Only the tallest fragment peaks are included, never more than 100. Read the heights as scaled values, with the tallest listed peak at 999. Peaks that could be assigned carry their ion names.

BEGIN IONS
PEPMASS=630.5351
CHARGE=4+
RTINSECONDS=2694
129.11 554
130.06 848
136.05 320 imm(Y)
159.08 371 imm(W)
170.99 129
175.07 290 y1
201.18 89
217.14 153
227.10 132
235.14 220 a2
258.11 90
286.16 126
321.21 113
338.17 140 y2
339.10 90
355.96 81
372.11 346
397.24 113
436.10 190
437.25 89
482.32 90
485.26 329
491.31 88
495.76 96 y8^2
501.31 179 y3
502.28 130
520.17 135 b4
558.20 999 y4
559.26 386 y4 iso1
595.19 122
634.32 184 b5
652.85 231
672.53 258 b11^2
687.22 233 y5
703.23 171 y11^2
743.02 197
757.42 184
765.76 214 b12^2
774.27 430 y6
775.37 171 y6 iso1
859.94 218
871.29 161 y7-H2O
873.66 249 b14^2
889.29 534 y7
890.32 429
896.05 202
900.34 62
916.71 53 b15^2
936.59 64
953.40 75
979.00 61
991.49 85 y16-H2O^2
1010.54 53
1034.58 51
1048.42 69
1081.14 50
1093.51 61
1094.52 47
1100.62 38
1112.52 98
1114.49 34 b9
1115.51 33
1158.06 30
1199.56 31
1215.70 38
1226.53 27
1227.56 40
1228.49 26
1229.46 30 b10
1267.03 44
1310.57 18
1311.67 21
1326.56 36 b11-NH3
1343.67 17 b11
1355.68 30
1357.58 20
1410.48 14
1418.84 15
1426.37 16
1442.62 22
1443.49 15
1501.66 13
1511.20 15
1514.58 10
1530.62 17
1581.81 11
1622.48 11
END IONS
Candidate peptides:
* DFKENPNLRDNWTDSEGYYR [very strong]
Modifications: none | Formula: C110H155N31O38 | Mass error: -1.4 ppm | Intensity explained: 48% | Measured neutral mass: 2518.111 Da

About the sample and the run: The sample material stems from Xenopus laevis. Sample details: material: egg extract; extract: biotinylated H3.3 N-terminal tail peptide pull-down, streptavidin beads. The peptides come from proteins digested with trypsin. Instrument: Orbitrap Fusion, HCD. Fragment masses are of low resolution, good to about 0.5 m/z.